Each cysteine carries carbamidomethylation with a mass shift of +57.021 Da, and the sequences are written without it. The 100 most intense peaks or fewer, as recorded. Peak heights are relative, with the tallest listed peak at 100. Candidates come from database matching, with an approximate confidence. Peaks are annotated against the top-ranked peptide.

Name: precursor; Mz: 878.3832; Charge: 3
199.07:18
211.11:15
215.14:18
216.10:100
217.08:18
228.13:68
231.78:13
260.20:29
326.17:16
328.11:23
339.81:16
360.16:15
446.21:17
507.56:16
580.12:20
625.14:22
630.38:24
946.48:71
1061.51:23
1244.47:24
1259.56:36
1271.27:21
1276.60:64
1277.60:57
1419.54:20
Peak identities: 199.07 (b2-17) | 215.14 (IT internal) | 216.10 (b2) | 217.08 (ES internal) | 260.20 (y2) | 630.38 (y5) | 946.48 (y8) | 1061.51 (y9) | 1244.47 (b10) | 1276.60 (y11) | 1277.60 (y11 iso1)
First choice: TNFDEYESEEITNDSNDQEIIK (confidence 90%)
Mods: none | Mass error: -0.9 ppm | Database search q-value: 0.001 | Precursor neutral mass: 2632.128 Da | Order not fixed by the main ion series: T1-N2, F3-E10, T12-N13, S15-D17, Q18-I20, I21-K22

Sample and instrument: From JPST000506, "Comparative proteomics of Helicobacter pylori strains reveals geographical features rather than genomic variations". The sample: organism: Helicobacter pylori. The peptides come from proteins digested with trypsin.